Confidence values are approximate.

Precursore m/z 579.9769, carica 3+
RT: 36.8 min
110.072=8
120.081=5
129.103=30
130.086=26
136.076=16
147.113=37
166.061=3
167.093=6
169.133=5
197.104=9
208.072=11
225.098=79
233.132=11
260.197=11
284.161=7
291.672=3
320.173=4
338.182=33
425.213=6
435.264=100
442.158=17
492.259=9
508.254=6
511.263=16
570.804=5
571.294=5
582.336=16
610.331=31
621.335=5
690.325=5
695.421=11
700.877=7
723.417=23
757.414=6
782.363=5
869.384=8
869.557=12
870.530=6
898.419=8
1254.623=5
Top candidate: SHLSTIDDPREQVIK (prob. 0.99)
Formula: C74H124N22O26; Calculated mass: 1736.9057 Da; Explained intensity: 72%; From protein: Transcriptional regulator, LacI family (CD630_07760, Q189W9); Residues: 288-302; Measured neutral mass: 1736.909 Da
Annotation: 435.264 -> y7²⁺; 225.098 -> b2; 147.113 -> y1; 338.182 -> b3; 610.331 -> int. PREQV; 129.103 -> y1-H2O; 130.086 -> y1-NH3; 723.417 -> int. PREQVI; 511.263 -> int. PREQ; 260.197 -> y2; 197.104 -> a2; 110.072 -> imm. H; 700.877 -> y12²⁺; 425.213 -> b4; 508.254 -> b5-H2O; 757.414 -> y13²⁺; 621.335 -> b6-H2O; 690.325 -> b12²⁺; 320.173 -> b6²⁺

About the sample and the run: The analysed material came from Clostridioides difficile 630. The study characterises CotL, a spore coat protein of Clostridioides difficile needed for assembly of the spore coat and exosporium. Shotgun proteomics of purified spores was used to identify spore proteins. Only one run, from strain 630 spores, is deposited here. The digestion used trypsin. Spectra from Q Exactive HF, fragmentation method HCD.